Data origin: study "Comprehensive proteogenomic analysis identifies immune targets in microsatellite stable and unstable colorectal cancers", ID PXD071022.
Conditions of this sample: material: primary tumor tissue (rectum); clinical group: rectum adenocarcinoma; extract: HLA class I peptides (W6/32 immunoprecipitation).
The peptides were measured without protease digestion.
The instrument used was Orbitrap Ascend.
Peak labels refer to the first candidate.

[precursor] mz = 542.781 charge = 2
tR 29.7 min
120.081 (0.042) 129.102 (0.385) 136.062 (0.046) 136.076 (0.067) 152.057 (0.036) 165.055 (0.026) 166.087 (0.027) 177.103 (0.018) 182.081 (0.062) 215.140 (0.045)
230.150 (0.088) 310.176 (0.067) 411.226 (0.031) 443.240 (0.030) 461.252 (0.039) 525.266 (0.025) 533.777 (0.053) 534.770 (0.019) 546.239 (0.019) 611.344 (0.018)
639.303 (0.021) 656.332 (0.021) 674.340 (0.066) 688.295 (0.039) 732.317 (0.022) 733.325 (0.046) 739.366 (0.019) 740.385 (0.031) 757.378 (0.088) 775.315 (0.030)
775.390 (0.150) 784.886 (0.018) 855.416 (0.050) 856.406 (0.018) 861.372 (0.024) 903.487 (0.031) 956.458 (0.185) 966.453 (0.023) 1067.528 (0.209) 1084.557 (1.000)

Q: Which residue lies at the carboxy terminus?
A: Y (tyrosine).

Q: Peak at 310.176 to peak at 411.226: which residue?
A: It works out to 101.050, which fits threonine (T) (residue mass 101.048).

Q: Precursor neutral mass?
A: M = (m/z − 1.00728) × 2 = 1083.547 Da.

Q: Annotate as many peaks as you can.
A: 182.081 y1 | 310.176 y2 | 411.226 y3 | 611.344 y5 | 740.385 y6 | 855.416 y7 | 956.458 y8 | 230.150 b2 | 674.340 b6 | 775.390 b7 | 903.487 b8 | 656.332 b6-H2O | 757.378 b7-H2O | 443.240 b8-H2O++ | 533.777 precursor-H2O++ | 1084.557 precursor | 136.076 imm(Y)

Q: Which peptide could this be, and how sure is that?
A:
1. KTDESLTKY [99%]

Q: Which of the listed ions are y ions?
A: y1, y2, y3, y5, y6, y7 and y8.

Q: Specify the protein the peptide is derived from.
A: Chromodomain-helicase-DNA-binding protein 8 (CHD8, Q9HCK8), residues 1838 to 1846.